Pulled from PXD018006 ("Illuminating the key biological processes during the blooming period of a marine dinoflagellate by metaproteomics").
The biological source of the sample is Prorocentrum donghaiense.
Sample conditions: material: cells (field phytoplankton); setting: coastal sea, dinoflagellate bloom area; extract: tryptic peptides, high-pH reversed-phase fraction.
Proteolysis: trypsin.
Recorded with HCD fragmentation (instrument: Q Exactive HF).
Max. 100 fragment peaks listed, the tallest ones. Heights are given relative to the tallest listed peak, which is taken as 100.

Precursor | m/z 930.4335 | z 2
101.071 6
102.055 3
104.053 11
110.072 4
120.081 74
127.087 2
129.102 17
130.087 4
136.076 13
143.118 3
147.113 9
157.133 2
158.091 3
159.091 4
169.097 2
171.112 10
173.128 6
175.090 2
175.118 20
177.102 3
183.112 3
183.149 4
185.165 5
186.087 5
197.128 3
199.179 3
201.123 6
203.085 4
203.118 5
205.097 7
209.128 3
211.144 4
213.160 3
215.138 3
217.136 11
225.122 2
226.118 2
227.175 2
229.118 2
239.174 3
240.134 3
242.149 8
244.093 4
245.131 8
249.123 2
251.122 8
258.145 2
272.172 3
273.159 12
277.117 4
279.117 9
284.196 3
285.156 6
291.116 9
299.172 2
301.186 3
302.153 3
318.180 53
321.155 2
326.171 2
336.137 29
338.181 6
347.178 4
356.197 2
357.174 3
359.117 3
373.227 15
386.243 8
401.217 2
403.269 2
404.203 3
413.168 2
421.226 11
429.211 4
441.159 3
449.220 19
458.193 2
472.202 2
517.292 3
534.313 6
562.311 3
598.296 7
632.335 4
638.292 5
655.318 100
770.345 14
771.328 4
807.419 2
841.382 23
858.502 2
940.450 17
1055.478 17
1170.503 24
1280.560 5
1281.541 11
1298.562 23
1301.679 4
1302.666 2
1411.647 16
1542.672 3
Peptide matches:
1. IGFMLQDDVADGPYYR (99%)
Explained intensity: 70%; Bond coverage: 13 of 15; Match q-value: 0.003; Precursor neutral mass: 1858.852 Da; Residues whose order the peaks leave open: I1-G2, P13-Y14
Marked peaks: y5 at 655.32; imm. F at 120.08; b3 at 318.18; int GFM at 336.14; y10 at 1170.50; y11 at 1298.56; y7 at 841.38; y1 at 175.12; b4 at 449.22; y9 at 1055.48; y8 at 940.45; y12 at 1411.65; y6 at 770.35; imm. Y at 136.08; y11-NH3 at 1281.54; int ML-CO at 217.14; imm. M at 104.05; a4 at 421.23; b2 at 171.11; int FM at 279.12; int FM-CO at 251.12; int LQ at 242.15; int ML at 245.13; y4 at 598.30; int GF at 205.10; y2 at 338.18; imm. Q at 101.07; y11-H2O at 1280.56; y5-NH3 at 638.29; int QD at 244.09; y13 at 1542.67; int GF-CO at 177.10; int LQD at 357.17; a2 at 143.12; y1-NH3 at 158.09; int QDD at 359.12; int LQDD at 472.20; y2-NH3 at 321.16